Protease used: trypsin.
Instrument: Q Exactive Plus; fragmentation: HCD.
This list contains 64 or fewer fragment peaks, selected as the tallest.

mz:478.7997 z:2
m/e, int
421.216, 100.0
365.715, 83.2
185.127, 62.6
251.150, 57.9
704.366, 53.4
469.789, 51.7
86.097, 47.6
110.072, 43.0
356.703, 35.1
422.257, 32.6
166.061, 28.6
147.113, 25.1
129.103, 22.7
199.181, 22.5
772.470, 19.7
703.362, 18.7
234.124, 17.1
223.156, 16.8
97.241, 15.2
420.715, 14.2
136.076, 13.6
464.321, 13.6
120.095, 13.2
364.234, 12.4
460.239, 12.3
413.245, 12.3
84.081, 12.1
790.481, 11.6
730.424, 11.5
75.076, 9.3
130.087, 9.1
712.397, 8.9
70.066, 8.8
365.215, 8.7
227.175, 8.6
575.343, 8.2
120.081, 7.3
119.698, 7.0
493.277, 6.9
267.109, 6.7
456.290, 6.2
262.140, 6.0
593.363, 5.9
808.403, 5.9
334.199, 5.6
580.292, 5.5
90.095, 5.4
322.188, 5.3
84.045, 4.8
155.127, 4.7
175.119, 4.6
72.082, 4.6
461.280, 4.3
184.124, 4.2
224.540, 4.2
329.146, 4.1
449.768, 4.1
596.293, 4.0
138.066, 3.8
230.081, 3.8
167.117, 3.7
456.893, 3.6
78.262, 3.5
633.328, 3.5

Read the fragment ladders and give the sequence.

The neutral mass calculated from the precursor m/z 478.7997 and charge 2+ is 955.585 Da.

y ions read from the C-terminal end; the starting point is water plus a proton (19.018):
y1 185.127: +166.109 = R(+10.01)
y ion 464.321: +279.194 = a stretch that the mass alone does not identify
y ion 593.363: +129.042 = E
y ion 730.424: +137.061 = H
Final y -> MH+: 226.17 = possibly L/I + L/I

b series (read from the N-terminus; start 1.007, a proton):
b2 227.175: +226.168 = possibly L/I + L/I
b3 364.234: +137.059 = H
b4 493.277: +129.043 = E
b ion 772.470: +279.193 = a stretch that the mass alone does not identify
(MH+ - H2O) less the final b ion: 166.11 = R(+10.01)

So far the sequence reads [226.168 Da]HE[279.193 Da]R(+10.01), with masses in place of the unread parts.

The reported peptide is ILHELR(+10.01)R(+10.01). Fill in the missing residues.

IL weighs 226.168, for the gap of 226.168.
LR(+10.01) weighs 279.193, for the gap of 279.193.
Calculated mass 955.583 Da; observed 955.585 Da.

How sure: high
Interpreted peaks:
365.715: y5 2+
185.127: y1
251.150: LH internal
469.789: p-H2O 2+
86.097: immonium L/I
110.072: immonium H
422.257: y6 2+
199.181: a2
772.470: b6
223.156: LH-CO internal
464.321: y3
364.234: b3
730.424: y5
227.175: b2
493.277: b4
267.109: HE internal
593.363: y4
84.045: immonium E-H2O
167.117: y1-H2O